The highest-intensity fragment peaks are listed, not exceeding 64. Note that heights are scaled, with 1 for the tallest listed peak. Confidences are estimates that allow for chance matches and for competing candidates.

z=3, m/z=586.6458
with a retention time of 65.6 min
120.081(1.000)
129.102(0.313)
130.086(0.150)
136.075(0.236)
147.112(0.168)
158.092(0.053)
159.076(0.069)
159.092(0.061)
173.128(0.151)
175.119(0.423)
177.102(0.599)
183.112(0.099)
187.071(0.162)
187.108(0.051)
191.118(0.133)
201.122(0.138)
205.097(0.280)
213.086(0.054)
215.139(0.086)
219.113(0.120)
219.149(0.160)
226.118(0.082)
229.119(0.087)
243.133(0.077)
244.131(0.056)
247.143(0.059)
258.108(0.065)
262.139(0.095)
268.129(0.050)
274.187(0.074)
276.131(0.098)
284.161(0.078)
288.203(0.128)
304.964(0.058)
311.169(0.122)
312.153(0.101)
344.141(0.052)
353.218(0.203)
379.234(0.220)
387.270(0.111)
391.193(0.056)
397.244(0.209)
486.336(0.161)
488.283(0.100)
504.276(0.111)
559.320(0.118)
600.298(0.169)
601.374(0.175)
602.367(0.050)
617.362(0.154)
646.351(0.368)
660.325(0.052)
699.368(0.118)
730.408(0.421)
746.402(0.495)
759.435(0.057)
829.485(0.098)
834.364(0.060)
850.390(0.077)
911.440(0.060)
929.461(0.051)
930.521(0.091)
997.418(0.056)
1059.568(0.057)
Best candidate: GEKGEVVETVEDVIVR
Chance of being right: 0.99
Formula: C75H128N20O28; Calculated monoisotopic mass: 1756.9207 Da; Precursor error: -2.9 ppm; Share of listed intensity explained: 22%; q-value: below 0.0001
Assignments:
120.081(1.000) ?
129.102(0.313) ?
130.086(0.150) ?
136.075(0.236) ?
147.112(0.168) ?
158.092(0.053) y1-NH3
159.076(0.069) a2
159.092(0.061) ?
173.128(0.151) ?
175.119(0.423) y1
177.102(0.599) ?
183.112(0.099) ?
187.071(0.162) b2
187.108(0.051) ?
191.118(0.133) ?
201.122(0.138) ?
205.097(0.280) ?
213.086(0.054) ?
215.139(0.086) ?
219.113(0.120) ?
219.149(0.160) ?
226.118(0.082) ?
229.119(0.087) ?
243.133(0.077) ?
244.131(0.056) ?
247.143(0.059) ?
258.108(0.065) ?
262.139(0.095) ?
268.129(0.050) ?
274.187(0.074) y2
276.131(0.098) ?
284.161(0.078) ?
288.203(0.128) ?
304.964(0.058) ?
311.169(0.122) ?
312.153(0.101) ?
344.141(0.052) ?
353.218(0.203) ?
379.234(0.220) ?
387.270(0.111) y3
391.193(0.056) ?
397.244(0.209) ?
486.336(0.161) y4
488.283(0.100) ?
504.276(0.111) ?
559.320(0.118) ?
600.298(0.169) b6
601.374(0.175) ?
602.367(0.050) ?
617.362(0.154) ?
646.351(0.368) ?
660.325(0.052) ?
699.368(0.118) b7
730.408(0.421) y6
746.402(0.495) ?
759.435(0.057) ?
829.485(0.098) y7
834.364(0.060) ?
850.390(0.077) ?
911.440(0.060) b9-H2O
929.461(0.051) b9
930.521(0.091) y8
997.418(0.056) ?
1059.568(0.057) y9

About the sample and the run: Derived from Mus musculus. Protease: trypsin. The instrument was Q Exactive HF, and the fragmentation method was HCD.